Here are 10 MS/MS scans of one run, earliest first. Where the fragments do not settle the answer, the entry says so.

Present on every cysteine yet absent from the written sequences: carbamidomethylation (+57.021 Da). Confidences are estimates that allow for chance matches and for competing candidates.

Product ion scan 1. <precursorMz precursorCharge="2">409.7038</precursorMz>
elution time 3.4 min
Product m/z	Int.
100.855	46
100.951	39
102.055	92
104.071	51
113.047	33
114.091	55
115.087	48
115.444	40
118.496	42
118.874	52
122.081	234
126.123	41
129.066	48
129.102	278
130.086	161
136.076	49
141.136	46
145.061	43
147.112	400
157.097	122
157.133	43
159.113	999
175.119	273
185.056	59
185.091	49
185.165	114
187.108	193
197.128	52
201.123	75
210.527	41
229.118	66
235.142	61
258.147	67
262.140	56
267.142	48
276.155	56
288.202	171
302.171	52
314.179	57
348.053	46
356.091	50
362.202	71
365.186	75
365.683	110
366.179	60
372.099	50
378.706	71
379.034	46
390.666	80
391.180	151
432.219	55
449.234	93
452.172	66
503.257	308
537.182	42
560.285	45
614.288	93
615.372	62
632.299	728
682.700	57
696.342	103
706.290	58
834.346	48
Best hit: SVEAQER (prob. 0.55) / something else (prob. 0.45)
Fragment matches: 102.055 = imm E, 159.113 = a2, 175.119 = y1, 187.108 = b2, 432.219 = y3, 503.257 = y4, 614.288 = y5-18, 632.299 = y5

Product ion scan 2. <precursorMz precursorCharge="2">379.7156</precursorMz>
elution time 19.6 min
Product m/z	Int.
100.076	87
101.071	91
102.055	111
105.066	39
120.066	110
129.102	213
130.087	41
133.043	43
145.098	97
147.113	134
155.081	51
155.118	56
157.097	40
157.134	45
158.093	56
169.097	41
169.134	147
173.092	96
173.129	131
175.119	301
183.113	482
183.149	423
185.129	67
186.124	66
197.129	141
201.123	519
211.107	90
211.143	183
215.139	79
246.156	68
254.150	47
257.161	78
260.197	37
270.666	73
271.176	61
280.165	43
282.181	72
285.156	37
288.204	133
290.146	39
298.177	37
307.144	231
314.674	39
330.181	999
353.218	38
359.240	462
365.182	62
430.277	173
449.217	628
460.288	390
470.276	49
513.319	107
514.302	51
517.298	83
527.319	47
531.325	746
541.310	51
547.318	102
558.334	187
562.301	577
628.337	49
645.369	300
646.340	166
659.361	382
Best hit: VPLAACK (prob. 0.85) / something else (prob. 0.15)
Fragment matches: 129.102 = y1-18, 130.087 = y1-17, 133.043 = imm C(cam), 147.113 = y1, 169.134 = a2, 197.129 = b2, 282.181 = int(PLA), 307.144 = y2, 330.181 = y6^2+, 353.218 = int(PLAA), 449.217 = y4, 562.301 = y5, 659.361 = y6

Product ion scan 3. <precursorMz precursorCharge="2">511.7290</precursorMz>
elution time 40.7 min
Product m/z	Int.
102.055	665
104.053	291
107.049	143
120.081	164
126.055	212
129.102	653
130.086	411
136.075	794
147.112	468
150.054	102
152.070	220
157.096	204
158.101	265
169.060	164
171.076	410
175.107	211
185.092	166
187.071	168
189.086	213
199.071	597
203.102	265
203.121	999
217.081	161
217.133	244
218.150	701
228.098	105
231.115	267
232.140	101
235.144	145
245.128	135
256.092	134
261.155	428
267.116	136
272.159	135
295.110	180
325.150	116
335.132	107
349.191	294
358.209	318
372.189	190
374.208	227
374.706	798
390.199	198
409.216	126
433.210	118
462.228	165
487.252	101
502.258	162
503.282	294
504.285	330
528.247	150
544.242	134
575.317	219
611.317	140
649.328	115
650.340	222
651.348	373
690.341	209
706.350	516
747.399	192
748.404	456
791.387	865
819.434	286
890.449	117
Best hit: no peptide assigned

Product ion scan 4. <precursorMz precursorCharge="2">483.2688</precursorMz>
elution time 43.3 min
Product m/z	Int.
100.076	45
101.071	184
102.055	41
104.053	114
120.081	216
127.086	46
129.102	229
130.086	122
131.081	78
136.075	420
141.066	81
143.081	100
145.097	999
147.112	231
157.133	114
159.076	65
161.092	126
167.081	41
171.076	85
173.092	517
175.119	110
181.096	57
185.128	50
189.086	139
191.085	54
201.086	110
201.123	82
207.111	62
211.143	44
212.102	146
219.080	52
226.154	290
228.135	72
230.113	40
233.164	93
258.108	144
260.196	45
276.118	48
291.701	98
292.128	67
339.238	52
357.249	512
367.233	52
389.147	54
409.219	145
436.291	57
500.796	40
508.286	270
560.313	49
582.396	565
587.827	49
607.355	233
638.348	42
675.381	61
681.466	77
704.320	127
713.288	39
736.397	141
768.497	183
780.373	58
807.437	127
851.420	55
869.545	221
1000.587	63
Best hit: no confident match
Some peaks fit a peptide that may have been co-isolated: GTAEVVFSR (2+, m/z 483.26): 159.076 = b2, 175.119 = y1, 230.113 = b3, 409.219 = y3, 508.286 = y4, 607.355 = y5, 736.397 = y6, 807.437 = y7

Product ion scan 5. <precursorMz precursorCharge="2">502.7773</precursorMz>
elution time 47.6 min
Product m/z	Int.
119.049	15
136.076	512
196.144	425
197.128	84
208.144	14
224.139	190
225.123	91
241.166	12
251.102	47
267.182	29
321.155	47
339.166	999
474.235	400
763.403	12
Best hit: LQTALEMAK (prob. 0.60) / something else (prob. 0.40)
Fragment matches: 224.139 = b2-18, 225.123 = b2-17, 763.403 = y7

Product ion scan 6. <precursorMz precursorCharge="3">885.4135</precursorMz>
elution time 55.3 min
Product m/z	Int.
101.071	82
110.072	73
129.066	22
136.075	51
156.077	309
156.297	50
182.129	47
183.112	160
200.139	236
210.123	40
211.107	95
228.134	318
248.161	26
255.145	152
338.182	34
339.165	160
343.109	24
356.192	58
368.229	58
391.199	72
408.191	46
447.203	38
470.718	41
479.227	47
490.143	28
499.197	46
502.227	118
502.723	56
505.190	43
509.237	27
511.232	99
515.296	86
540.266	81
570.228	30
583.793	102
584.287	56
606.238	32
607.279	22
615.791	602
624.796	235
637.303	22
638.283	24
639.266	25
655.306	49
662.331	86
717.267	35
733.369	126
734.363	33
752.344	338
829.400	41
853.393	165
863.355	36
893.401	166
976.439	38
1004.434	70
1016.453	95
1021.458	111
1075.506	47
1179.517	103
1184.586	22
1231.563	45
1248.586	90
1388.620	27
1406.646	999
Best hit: unassigned

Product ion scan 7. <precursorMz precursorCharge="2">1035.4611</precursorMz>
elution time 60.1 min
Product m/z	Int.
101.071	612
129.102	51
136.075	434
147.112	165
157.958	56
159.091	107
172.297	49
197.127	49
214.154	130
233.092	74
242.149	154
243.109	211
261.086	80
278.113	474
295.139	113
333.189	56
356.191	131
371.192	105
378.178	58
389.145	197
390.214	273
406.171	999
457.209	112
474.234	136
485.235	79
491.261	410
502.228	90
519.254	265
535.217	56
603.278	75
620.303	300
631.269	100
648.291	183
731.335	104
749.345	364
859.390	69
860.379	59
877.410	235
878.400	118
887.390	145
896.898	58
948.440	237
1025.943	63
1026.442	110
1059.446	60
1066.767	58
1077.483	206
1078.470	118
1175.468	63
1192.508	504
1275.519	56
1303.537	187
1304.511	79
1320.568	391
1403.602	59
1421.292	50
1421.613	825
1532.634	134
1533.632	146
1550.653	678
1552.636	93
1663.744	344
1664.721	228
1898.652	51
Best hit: no peptide assigned

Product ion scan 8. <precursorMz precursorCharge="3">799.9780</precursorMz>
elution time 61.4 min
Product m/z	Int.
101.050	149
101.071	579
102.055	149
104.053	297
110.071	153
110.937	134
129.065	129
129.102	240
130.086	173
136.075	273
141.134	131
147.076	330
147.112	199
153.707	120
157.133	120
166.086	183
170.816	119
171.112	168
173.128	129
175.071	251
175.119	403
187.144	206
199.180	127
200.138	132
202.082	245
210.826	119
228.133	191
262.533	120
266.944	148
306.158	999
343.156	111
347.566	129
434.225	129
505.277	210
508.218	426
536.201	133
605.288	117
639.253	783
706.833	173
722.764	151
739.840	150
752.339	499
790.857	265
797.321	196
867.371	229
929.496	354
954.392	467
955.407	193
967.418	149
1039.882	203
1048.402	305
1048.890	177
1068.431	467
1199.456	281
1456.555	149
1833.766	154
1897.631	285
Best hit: SSQDEEEHQEMNSDLMSDMR (prob. 0.99)
Fragment matches: 101.071 = imm Q, 102.055 = imm E, 104.053 = imm M, 110.071 = imm H, 147.076 = a2, 175.071 = b2, 175.119 = y1, 202.082 = int(NS), 306.158 = y2, 508.218 = y4, 639.253 = y5, 722.764 = b12^2+, 752.339 = y6, 797.321 = y13^2+, 867.371 = y7, 954.392 = y8, 1039.882 = y17-17^2+, 1048.402 = y17^2+, 1068.431 = y9, 1199.456 = b10

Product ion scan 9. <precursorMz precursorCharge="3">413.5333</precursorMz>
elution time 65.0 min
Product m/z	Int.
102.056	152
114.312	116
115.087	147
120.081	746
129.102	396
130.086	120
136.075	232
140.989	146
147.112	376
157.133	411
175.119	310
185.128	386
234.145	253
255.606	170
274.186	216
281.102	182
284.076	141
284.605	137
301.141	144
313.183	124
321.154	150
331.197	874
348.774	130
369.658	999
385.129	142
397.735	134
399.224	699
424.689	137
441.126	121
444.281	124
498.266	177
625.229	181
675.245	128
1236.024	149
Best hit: none found

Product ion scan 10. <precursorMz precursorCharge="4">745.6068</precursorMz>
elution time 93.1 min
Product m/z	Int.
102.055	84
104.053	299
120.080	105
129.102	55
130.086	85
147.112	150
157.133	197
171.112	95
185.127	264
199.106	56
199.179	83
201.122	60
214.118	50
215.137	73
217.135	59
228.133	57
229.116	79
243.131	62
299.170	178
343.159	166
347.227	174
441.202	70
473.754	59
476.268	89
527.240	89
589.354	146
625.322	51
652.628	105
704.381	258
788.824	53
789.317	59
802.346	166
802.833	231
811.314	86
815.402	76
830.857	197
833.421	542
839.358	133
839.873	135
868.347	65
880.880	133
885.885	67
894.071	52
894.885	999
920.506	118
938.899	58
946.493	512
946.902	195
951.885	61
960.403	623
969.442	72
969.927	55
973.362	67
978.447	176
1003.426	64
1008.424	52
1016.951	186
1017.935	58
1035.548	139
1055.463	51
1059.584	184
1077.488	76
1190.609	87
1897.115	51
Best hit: no confident match

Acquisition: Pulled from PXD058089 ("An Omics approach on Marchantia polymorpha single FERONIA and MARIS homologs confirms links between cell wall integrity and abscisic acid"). The sample material stems from Marchantia polymorpha. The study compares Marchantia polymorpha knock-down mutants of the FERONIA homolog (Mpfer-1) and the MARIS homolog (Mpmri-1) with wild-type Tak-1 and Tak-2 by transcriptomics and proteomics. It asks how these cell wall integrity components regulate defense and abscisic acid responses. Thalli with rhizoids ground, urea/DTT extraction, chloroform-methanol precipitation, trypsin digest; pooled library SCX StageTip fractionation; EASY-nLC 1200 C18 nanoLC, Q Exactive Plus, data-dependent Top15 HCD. Conditions of this sample: run type: fraction series; material: thallus with rhizoids; pooled conditions: Tak-1, Tak-2, Mpfer-1, Mpmri-1; extract: strong cation exchange fractionation; fraction: SCX fraction 5. Digestion of the proteins employed trypsin. The instrument in this experiment was Q Exactive Plus; ions were fragmented by HCD.